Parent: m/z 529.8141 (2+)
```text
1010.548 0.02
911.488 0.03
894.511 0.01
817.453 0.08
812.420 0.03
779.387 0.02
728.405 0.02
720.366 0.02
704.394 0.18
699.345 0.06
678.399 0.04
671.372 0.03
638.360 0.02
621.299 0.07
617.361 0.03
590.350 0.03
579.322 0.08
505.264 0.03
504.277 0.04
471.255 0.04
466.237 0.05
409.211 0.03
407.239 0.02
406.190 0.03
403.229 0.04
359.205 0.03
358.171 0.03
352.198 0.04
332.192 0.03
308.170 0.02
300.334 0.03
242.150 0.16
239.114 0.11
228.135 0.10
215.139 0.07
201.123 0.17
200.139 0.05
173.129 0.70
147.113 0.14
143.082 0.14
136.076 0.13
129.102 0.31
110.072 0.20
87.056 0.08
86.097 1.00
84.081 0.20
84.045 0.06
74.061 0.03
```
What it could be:
* GALLSITAGQK, probability 99%
Mods: none; Bonds covered: 7 of 10; Order not fixed by the main ion series: G1-L3, G9-Q10
Fragment assignments:
74.061 → imm T
84.045 → imm Q-NH3
84.081 → imm K-NH3
86.097 → imm L/I
129.102 → y1-H2O+
147.113 → y1+
242.150 → b3+
332.192 → y3+
358.171 → int TAGQ
403.229 → y4+
504.277 → y5+
617.361 → y6+
704.394 → y7+
894.511 → b10-H2O+

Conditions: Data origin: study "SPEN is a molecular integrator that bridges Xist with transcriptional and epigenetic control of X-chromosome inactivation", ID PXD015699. Sample source (organism): Mus musculus. Sample conditions: material: nuclear extract; extract: GFP-trap immunoprecipitate. Peptides were generated by digestion with trypsin. MS instrument: Q Exactive HF-X | fragmentation: HCD.